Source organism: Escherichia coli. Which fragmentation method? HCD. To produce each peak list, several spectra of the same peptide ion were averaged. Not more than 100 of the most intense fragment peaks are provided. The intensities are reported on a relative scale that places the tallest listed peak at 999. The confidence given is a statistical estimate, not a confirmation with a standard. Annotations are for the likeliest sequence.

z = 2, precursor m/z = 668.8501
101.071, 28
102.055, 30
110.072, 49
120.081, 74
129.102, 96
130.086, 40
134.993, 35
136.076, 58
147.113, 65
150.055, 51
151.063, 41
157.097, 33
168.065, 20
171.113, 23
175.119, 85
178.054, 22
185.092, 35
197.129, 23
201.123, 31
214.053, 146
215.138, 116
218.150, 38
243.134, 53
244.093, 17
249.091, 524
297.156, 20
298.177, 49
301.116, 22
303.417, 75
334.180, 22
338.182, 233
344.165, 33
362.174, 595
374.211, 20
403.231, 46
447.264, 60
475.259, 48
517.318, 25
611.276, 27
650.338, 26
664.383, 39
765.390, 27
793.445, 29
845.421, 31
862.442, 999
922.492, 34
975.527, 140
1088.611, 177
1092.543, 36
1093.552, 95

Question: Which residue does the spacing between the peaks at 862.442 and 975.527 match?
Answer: gap=113.085; residue=leucine or isoleucine (L/I); residue mass=113.084

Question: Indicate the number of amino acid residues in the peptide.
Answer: The peptide has 11 residues.

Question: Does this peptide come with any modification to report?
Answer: Yes, list oxidation on M2.

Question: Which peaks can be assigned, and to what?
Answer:
y1: 175.12
y2: 338.18
y6: 765.39
y7: 862.44
y8: 975.53
y9: 1088.61
b2: 249.09
b3: 362.17
b4: 475.26
y7-NH3: 845.42
b2-CH4SO: 185.09
b3-CH4SO: 298.18
b3-H2O: 344.17
a3: 334.18
a4: 447.26
int PAQ: 297.16
int M(ox)LL: 374.21
Imm-Q: 101.07
Imm-Y: 136.08

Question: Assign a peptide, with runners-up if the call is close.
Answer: TM(ox)LLPAQLDYR
Confidence in the match: 99%
Close rivals: none